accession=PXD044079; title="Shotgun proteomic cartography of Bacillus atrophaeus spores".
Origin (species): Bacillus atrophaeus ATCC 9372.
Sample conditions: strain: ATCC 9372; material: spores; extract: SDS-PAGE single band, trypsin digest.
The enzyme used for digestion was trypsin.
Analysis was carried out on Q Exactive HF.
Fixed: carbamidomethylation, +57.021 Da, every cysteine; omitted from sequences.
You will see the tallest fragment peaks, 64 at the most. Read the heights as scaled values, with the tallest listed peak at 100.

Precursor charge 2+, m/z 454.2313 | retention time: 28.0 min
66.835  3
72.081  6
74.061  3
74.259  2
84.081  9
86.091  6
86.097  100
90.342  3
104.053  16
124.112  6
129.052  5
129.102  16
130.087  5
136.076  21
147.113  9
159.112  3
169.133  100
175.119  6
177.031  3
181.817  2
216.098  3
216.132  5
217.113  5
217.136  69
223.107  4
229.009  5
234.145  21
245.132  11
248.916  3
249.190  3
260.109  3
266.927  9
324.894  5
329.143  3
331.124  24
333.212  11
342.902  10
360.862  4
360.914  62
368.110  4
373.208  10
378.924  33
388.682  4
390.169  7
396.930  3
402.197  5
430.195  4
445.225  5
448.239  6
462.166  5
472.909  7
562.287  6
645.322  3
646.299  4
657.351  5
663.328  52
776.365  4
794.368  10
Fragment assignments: 147.11 y1 | 234.15 y2 | 333.21 y3 | 448.24 y4 | 562.29 y5 | 663.33 y6 | 794.37 y7 | 245.13 b2 | 129.10 y1-H2O | 130.09 y1-NH3 | 216.13 y2-H2O | 645.32 y6-H2O | 646.30 y6-NH3 | 776.37 y7-H2O | 388.68 y7-H2O^2 | 217.14 a2 | 445.23 parent-H2O^2 | 216.10 internal TN | 329.14 internal NDV | 331.12 internal TND | 430.20 internal TNDV | 462.17 internal MTND | 72.08 immonium V | 74.06 immonium T | 84.08 immonium K-NH3 | 86.10 immonium L/I | 104.05 immonium M
Candidate: LMTNDVSK 0.99
Mass error: -0.0 ppm
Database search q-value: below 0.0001
Protein: Aminomethyltransferase (gcvT, A0ABN3ZFM5)
Protein positions: 69-76
Species: Bacillus atrophaeus
Measured neutral mass: 906.448 Da